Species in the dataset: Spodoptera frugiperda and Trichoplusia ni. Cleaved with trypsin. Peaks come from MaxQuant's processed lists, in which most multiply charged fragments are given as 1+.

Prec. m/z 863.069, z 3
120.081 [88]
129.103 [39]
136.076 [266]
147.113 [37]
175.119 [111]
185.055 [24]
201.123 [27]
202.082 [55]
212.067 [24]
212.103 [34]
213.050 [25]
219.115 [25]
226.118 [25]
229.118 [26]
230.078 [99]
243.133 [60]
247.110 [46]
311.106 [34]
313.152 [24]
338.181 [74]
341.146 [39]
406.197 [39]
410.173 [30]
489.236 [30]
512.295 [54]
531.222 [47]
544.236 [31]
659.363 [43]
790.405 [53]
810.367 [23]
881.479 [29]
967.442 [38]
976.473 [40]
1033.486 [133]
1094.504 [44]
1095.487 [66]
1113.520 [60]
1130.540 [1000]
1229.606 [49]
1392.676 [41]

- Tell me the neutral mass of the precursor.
  (m/z − 1.00728) × 3 = 2586.185 Da.

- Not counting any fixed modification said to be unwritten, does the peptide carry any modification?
  Yes - oxidation on M7.

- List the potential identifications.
  DNSNLYM[+15.9949]VLEYVPGGEMFSHLR, near certain

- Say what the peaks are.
  immonium F 120.08, immonium Y 136.08, y1 175.12, a2 202.08, b2-18 212.07, int(PGG) 212.10, b2-17 213.05, int(M[+15.9949]V-28) 219.12, b2 230.08, int(LE) 243.13, int(M[+15.9949]V) 247.11, int(YM[+15.9949]) 311.11, int(SHL) 338.18, int(PGGE) 341.15, int(LEY) 406.20, int(YM[+15.9949]V) 410.17, int(M[+15.9949]VLE) 489.24, y4 512.30, b5 544.24, y5 659.36, y6 790.41, y8 976.47, y9 1033.49, y10-17 1113.52, y10 1130.54, y11 1229.61, y12 1392.68

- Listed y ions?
  y1, y4, y5, y6, y8, y9, y10, y11 and y12.